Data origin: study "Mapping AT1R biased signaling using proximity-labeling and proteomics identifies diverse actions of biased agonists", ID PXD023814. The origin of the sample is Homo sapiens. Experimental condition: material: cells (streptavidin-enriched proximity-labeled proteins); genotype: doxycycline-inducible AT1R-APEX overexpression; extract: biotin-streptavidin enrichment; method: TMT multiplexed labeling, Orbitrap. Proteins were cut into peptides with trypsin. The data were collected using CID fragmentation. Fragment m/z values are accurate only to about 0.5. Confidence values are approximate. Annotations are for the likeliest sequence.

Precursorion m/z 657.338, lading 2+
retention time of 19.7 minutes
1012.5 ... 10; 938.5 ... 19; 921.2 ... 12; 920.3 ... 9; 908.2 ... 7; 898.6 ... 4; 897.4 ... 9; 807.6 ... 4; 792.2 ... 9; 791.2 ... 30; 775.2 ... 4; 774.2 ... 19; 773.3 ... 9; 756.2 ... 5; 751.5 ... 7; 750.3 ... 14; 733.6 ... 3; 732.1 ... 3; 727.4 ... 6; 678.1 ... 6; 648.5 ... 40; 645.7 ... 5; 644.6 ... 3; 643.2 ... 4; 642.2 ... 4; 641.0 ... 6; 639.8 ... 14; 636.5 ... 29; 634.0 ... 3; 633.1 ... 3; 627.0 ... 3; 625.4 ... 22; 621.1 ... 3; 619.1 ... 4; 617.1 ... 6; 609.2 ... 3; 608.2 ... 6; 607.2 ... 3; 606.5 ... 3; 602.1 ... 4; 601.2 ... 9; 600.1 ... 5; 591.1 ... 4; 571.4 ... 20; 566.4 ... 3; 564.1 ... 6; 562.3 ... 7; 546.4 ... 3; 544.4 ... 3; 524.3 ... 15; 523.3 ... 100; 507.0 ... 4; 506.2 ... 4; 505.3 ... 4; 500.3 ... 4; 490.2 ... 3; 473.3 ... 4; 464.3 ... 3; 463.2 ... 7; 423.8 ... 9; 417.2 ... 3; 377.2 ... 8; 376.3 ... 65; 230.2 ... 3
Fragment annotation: 376.3 is y1 | 377.2 is y1 M+1 | 417.2 is b4 | 505.3 is y2-H2O | 523.3 is y2 | 524.3 is y2 M+1 | 564.1 is b5 | 571.4 is y7++ | 636.5 is y3 | 648.5 is p-H2O++ | 678.1 is b6 | 750.3 is y4 | 751.5 is y4 M+1 | 773.3 is b7-H2O | 774.2 is b7-NH3 | 775.2 is b7-NH3 M+1 | 791.2 is b7 | 792.2 is b7 M+1 | 897.4 is y5 | 920.3 is b8-H2O | 921.2 is b8-NH3 | 938.5 is b8 | 1012.5 is y6
ID: TAEDM[Oxidation]NLFK[TMT6plex] (prob. 0.99)
Mods: oxidation on M5 and a TMT 6/10/11-plex tag on K9
Monoisotopic mass: 1312.6536 Da
Intensity explained: 68%
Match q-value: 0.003
Taxon: Homo sapiens